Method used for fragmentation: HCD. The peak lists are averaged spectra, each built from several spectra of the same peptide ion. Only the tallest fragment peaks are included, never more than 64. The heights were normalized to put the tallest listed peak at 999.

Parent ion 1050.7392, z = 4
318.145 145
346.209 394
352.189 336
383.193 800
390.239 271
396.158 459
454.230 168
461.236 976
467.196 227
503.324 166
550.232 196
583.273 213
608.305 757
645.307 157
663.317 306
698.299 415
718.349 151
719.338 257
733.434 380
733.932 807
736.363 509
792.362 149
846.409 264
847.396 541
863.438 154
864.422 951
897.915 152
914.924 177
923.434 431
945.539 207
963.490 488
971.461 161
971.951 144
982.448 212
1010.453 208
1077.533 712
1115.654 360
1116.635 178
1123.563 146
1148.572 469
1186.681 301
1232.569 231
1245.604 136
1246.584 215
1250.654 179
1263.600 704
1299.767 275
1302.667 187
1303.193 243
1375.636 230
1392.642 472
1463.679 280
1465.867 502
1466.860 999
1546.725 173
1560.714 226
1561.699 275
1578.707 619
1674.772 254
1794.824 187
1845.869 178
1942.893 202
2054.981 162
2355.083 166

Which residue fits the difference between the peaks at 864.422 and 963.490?
Difference 99.068, in line with valine (V) (residue mass 99.068).

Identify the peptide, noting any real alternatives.
1. TMYATLEEAIDAAREEFLADNPGIDAEN(deam)ANVQQFN(deam)AQK (very high)

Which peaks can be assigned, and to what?
mz,ion
461.236,y4
864.422,y7
383.193,int. PGID
608.305,y5
1077.533,y9
1263.600,y11
1578.707,y14
847.396,y7-NH3
736.363,y6
963.490,y8
1392.642,y12
1148.572,y10
396.158,b3
923.434,y17++
346.209,y3
663.317,b6-H2O
1463.679,y13
719.338,y6-NH3
1674.772,y15-NH3
467.196,b4
583.273,int. PGIDAE
982.448,a9
1010.453,b9
1942.893,y18-NH3
550.232,b5-H2O
1794.824,b16
1845.869,y17
914.924,y17-NH3++
454.230,int. PGIDA
2355.083,b21
2054.981,b18
897.915,b16++
792.362,b7-H2O
971.951,y18-NH3++

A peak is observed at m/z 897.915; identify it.
It is b16++ at m/z 897.915: the first 16 residues (TMYATLEEAIDAAREE), charge 2+.

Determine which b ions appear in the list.
b3, b4, b9, b16, b18 and b21.

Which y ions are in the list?
y3, y4, y5, y6, y7, y8, y9, y10, y11, y12, y13, y14 and y17.